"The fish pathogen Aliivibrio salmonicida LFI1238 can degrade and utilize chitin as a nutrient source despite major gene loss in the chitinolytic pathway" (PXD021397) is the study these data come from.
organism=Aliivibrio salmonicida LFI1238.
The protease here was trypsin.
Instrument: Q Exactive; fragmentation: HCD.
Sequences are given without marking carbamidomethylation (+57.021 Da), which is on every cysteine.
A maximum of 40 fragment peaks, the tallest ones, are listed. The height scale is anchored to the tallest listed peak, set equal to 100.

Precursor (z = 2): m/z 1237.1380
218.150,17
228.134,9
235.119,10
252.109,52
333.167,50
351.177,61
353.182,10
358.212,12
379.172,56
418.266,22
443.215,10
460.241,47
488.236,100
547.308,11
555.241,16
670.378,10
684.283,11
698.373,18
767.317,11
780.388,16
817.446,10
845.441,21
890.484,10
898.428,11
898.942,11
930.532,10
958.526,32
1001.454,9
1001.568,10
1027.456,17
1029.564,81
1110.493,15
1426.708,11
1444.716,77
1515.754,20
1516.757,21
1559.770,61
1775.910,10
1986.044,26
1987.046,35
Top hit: HNVHPIFIAPPSASDETLETVAK
Probability correct: 99%
Other contenders: none
Mods: none
Formula: C111H173N29O35
Mass error: -1.4 ppm
Intensity explained: 78%
Cleavages seen: 11 of 22
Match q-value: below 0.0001
Taxon: Aliivibrio salmonicida
Residues the ladder does not order: H1-N2, P5-I6, P10-D15, E16-L18, T20-V21, A22-K23
Ion assignments: {"218.15": "y2", "235.12": "internal-HP", "252.11": "b2", "333.17": "b3-H2O", "351.18": "b3", "353.18": "internal-APPS", "358.21": "internal-PIF", "418.27": "y4", "460.24": "a4", "488.24": "b4", "547.31": "y5", "555.24": "internal-PPSASD", "670.38": "a6", "698.37": "b6", "817.45": "a7", "845.44": "b7", "890.48": "y8", "898.94": "b17-NH3(2+)", "930.53": "a8", "958.53": "b8", "1001.57": "a9", "1029.56": "b9", "1426.71": "y14-H2O", "1444.72": "y14", "1515.75": "y15", "1516.76": "y15+i", "1775.91": "y17", "1986.04": "y19", "1987.05": "y19+i"}